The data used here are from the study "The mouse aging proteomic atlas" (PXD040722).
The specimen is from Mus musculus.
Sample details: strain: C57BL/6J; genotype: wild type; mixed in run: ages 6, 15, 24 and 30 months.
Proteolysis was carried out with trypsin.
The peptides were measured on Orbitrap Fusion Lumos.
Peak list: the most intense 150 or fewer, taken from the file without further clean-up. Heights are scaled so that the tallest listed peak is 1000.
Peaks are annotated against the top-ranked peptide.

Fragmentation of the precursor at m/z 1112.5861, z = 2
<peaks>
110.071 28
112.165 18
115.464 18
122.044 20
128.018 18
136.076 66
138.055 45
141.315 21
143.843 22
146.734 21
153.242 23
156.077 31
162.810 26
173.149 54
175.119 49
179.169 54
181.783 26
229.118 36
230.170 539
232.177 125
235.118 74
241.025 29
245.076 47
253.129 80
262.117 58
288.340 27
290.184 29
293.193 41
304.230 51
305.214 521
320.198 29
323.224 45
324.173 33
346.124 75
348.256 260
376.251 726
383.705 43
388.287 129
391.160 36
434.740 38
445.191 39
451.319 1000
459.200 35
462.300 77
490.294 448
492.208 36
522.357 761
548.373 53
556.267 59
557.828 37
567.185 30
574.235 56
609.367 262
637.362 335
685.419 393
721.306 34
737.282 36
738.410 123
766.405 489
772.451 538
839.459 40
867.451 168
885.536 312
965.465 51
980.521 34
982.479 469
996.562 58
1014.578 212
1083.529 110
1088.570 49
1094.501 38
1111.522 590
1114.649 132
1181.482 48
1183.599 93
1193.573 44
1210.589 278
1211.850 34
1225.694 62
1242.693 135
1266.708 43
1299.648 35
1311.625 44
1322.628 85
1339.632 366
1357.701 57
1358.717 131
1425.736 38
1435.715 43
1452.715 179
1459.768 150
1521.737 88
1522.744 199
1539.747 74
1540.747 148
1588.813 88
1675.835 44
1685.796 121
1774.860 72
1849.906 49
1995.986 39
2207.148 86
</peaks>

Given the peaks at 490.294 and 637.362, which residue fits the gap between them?
The gap equals 147.068 and corresponds to phenylalanine (F), which has a residue mass of 147.068.

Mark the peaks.
136.076 → immonium Y
229.118 → EV internal
245.076 → DE internal
262.117 → NF internal
305.214 → intact tag
346.124 → ETD internal
348.256 → a1+
376.251 → b1+
391.160 → NFE internal
445.191 → TDEV internal
451.319 → y1+
462.300 → a2+
490.294 → b2+
492.208 → NFET internal
522.357 → y2+
609.367 → a3+
637.362 → b3+
685.419 → y3+
738.410 → a4+
766.405 → b4+
772.451 → y4+
839.459 → a5+
867.451 → b5+
885.536 → y5+
982.479 → b6+
996.562 → y6-H2O+
1014.578 → y6+
1094.501 → b7-NH3+
1193.573 → b8-NH3+
1210.589 → b8+
1242.693 → y8+
1339.632 → b9+
1452.715 → b10+
1521.737 → b11-H2O+
1539.747 → b11+
1685.796 → b12-NH3+

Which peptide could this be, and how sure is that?
  (tmtpro)-ANFETDEVELSYAK(tmtpro) | 99%

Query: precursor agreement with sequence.
Theory gives m/z 1112.5851; the error is then +0.9 ppm.

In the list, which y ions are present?
y1, y2, y3, y4, y5, y6 and y8.

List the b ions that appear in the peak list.
b1, b2, b3, b4, b5, b6, b8, b9, b10 and b11.